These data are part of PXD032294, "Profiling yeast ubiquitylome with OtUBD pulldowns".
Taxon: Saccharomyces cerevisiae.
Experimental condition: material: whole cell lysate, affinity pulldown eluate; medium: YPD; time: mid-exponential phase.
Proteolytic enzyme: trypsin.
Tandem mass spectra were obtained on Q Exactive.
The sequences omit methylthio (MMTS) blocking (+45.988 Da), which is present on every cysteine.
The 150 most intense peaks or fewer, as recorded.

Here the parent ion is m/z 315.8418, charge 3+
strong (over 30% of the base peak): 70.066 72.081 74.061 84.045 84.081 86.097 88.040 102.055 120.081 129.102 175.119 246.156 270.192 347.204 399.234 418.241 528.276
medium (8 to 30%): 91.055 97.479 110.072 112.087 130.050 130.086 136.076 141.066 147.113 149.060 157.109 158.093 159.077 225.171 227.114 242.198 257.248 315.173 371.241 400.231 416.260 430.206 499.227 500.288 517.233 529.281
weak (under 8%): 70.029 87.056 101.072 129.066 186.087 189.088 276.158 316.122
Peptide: RLEEATAR, almost certain, 99%
Modifications: none; Elemental formula: C38H68N14O14; Explained intensity: 55%; Cleavages seen: 6 of 7; Protein's organism: Saccharomyces cerevisiae; Observed mass: 944.504 Da; Order taken from the database: R1-L2
Ion assignments: 175.12: y1; 246.16: y2; 347.20: y3; 418.24: y4; 270.19: b2; 399.23: b3; 528.28: b4; 157.11: y1-H2O; 158.09: y1-NH3; 400.23: y4-H2O; 242.20: a2; 371.24: a3; 74.06: imm(T); 84.05: imm(E-H2O); 86.10: imm(L/I); 102.06: imm(E); 112.09: imm(R-NH3); 529.28: b4 M+1